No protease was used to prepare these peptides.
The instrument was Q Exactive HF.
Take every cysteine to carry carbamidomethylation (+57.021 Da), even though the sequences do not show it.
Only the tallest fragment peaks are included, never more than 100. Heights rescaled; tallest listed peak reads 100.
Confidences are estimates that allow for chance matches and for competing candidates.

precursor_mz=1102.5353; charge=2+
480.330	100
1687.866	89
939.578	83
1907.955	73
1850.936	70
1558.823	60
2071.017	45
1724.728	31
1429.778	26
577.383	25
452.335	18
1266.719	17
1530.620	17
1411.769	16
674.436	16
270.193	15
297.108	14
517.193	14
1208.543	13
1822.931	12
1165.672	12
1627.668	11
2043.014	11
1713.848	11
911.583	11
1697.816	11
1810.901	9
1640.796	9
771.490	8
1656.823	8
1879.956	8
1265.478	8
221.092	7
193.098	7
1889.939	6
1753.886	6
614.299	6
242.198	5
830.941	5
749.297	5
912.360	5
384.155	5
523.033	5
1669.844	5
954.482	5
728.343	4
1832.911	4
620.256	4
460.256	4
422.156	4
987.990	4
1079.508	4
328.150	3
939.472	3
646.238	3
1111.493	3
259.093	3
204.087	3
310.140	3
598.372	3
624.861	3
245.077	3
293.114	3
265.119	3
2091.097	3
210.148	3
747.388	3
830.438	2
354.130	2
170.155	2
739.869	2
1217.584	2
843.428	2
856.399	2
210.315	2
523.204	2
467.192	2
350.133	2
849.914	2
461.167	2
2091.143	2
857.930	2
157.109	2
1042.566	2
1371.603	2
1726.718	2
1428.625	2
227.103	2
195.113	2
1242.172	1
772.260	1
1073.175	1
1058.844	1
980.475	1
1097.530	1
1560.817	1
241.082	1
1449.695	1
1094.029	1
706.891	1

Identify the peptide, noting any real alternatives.
RIPLPPPPAPETYEEYGYD
Reliability: firm
Runners-up: none close

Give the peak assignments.
internal YG-CO (193.10); internal PP (195.11); internal YG (221.09); internal PE (227.10); internal EE-H2O (241.08); a2 (242.20); internal EE (259.09); internal TY (265.12); b2 (270.19); internal YE (293.11); y2 (297.11); internal PET-H2O (310.14); internal PET (328.15); internal EYG (350.13); y3 (354.13); internal YGY (384.16); internal YEE (422.16); a4 (452.34); internal PPPPA (460.26); b4 (480.33); y4 (517.19); internal ETYE (523.20); b5 (577.38); internal PETYE (620.26); b12-H2O++ (624.86); y5 (646.24); b6 (674.44); internal PETYEE (749.30); b7 (771.49); a9 (911.58); b9 (939.58); b17++ (954.48); b11 (1165.67); y10 (1265.48); b12 (1266.72); b13-H2O (1411.77); b13 (1429.78); y13 (1530.62); b14 (1558.82); y14 (1627.67); b15-H2O (1669.84); b15 (1687.87); y15 (1724.73); a16 (1822.93); b16-H2O (1832.91); b16 (1850.94); a17 (1879.96); b17-H2O (1889.94); b17 (1907.96); a18 (2043.01); b18 (2071.02)

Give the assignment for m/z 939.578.
m/z 939.578 represents b9, namely the first 9 residues (RIPLPPPPA), charge 1+.

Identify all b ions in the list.
b2, b4, b5, b6, b7, b9, b11, b12, b13, b14, b15, b16, b17 and b18.

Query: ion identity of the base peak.
That's b4 at m/z 480.330, in other words the first 4 residues (RIPL), charge 1+.

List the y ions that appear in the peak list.
y2, y3, y4, y5, y10, y13, y14 and y15.